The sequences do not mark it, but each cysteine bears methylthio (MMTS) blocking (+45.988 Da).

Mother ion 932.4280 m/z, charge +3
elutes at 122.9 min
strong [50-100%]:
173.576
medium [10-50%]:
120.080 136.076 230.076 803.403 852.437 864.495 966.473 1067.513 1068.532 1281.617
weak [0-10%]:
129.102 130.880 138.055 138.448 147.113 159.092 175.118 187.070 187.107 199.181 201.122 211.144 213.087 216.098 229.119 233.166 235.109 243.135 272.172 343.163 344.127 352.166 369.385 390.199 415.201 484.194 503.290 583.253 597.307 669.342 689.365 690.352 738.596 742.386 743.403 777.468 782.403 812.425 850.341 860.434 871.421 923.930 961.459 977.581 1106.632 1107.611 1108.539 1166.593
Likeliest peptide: SAPDMVYLGSMTNFDVTYNWIQDK [fairly high]
Modifications: none | Elemental formula: C125H183N29O40S2 | Calculated mass: 2794.2619 Da | Precursor mass error: +0.1 ppm | Share of listed intensity explained: 31% | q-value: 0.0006 | Protein match: Endoplasmic reticulum resident protein 44 (Erp44, Q9D1Q6) | Neutral mass: 2794.262 Da
Peak annotations:
120.080	imm. F
129.102	y1-H2O
136.076	imm. Y
147.113	y1
159.092	imm. W
243.135	y4-H2O++
344.127	int. PDM
390.199	y3
484.194	b5-H2O
503.290	y4
583.253	b6-H2O
689.365	y5
803.403	y6
966.473	y7
1067.513	y8
1166.593	y9
1281.617	y10

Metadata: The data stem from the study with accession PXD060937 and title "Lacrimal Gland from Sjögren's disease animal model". Sample species: Mus musculus. The sample: material: lacrimal gland; strain: BALB/c; health: healthy control; time: 38 weeks of age; extract: urea lysate, S-Trap tryptic digest. Peptides were produced with trypsin as the protease. MS2 spectra: HCD, acquired on Orbitrap Fusion ETD.